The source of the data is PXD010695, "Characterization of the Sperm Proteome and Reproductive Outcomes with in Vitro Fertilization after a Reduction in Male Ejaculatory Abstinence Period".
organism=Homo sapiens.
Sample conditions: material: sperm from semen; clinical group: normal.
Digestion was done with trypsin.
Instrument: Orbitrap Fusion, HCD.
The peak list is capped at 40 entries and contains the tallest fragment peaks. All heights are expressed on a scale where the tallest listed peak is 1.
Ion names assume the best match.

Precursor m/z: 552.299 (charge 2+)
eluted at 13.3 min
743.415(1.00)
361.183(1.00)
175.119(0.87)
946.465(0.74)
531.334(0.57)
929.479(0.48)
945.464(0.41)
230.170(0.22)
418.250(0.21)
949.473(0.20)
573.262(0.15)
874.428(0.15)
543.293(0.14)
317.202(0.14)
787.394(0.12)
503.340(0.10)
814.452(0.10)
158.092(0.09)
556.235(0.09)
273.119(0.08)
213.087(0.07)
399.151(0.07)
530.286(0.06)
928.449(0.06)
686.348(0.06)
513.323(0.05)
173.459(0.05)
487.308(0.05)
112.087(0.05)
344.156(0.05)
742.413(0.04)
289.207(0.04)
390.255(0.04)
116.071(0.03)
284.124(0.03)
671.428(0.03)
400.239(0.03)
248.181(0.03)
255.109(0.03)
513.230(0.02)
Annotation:
  175.119 y1 +R
  361.183 y3 +AD
  573.262 y5 +PD
  686.348 y6 +L
  787.394 y7 +T
  317.202 b1 +[+229.1629]-S
  418.250 b2 +T
  531.334 b3 +L
  743.415 b5 +PD
  814.452 b6 +A
  929.479 b7 +D
  158.092 y1-NH3
  273.119 y2-NH3
  344.156 y3-NH3
  556.235 y5-NH3
  400.239 b2-H2O
  513.323 b3-H2O
  289.207 a1
  390.255 a2
  503.340 a3
  543.293 parent-H2O^2
  213.087 internal-PD
  284.124 internal-PDA
  399.151 internal-PDAD
  112.087 imm R-NH3
  230.170 whole tag
Top candidate: [+229.1629]-STLPDADR
Conf.: 0.99
Elemental formula: C43[13C]4H79N12[15N]O17; Theoretical neutral mass: 1102.5821 Da; Intensity explained: 76%; Protein: Alpha-actinin-4 (ACTN4, O43707); Taxon: Homo sapiens; Observed mass: 1102.583 Da; Residues whose order the peaks leave open: P4-D5